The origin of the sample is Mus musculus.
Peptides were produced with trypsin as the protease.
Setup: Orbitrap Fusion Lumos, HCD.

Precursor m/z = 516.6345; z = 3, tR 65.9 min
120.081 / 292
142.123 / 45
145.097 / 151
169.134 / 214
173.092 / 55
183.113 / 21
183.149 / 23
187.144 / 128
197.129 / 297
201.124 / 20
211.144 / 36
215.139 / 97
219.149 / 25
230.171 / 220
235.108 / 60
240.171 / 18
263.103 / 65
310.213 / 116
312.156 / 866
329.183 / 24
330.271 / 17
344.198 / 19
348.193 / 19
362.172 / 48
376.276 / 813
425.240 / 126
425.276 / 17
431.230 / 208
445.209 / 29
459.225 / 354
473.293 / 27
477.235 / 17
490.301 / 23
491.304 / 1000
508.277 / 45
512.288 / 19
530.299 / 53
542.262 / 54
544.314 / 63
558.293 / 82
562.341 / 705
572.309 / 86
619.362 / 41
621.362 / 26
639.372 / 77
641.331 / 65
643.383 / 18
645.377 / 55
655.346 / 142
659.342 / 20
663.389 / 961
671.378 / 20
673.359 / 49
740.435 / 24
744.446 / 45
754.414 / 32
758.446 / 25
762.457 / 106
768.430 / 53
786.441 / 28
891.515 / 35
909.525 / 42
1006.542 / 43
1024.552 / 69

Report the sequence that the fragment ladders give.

For the precursor at m/z 516.6345 in charge state 3+, the neutral mass is 1546.882 Da.

Stepping through the y ions from the C-terminus, beginning from water plus a proton (19.018):
y1 376.276: +357.258 = K(+229.16)
y2 491.304: +115.028 = D
y3 562.341: +71.037 = A
y4 663.389: +101.048 = T
y5 762.457: +99.068 = V
y6 909.525: +147.068 = F
y7 1024.552: +115.027 = D
Delta (MH+ - last y): 523.34 = an unread stretch

In the b series, reading runs from the N-terminus and begins at a proton (1.007):
b2 215.139: +214.132 = a gap, perhaps L/I + T
b4 425.276: +210.137 = a gap, perhaps L/I + P
b6 639.372: +214.096 = a gap, perhaps D + V
b7 786.441: +147.069 = F

b 425.276 plus y 1024.552 differs from the neutral mass plus two protons by 99.07 = V

What the steps support is {214.132}{210.137}VDFVTADK(tmt); they leave the rest open.

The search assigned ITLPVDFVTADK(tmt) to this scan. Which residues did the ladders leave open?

214.132 = IT (calculated 214.132)
210.137 = LP (calculated 210.137)
Total: 1546.881 Da calculated, 1546.882 Da from the precursor.

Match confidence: confident, 99%
Assigned peaks: {"y1": 376.276, "y2": 491.304, "y3": 562.341, "y4": 663.389, "y5": 762.457, "y6": 909.525, "y7": 1024.552, "b2": 215.139, "b4": 425.276, "b6": 639.372, "b7": 786.441, "y2-H2O": 473.293, "y4-H2O": 645.377, "y5-H2O": 744.446, "y6-H2O": 891.515, "y7-H2O": 1006.542, "b2-H2O": 197.129, "b3-H2O": 310.213, "b6-H2O": 621.362, "b7-H2O": 768.430, "a2": 187.144, "a7": 758.446, "internal TA-CO": 145.097, "internal TA": 173.092, "internal VT-H2O": 183.113, "internal LP-CO": 183.149, "internal VT": 201.124, "internal LP": 211.144, "internal DF-CO": 235.108, "internal DF": 263.103, "internal PVD": 312.156, "internal FVT": 348.193, "internal VDF": 362.172, "internal LPVD": 425.240, "internal PVDF": 459.225, "internal PVDFV": 558.293, "internal PVDFVT": 659.342, "imm(F)": 120.081, "whole tag": 230.171}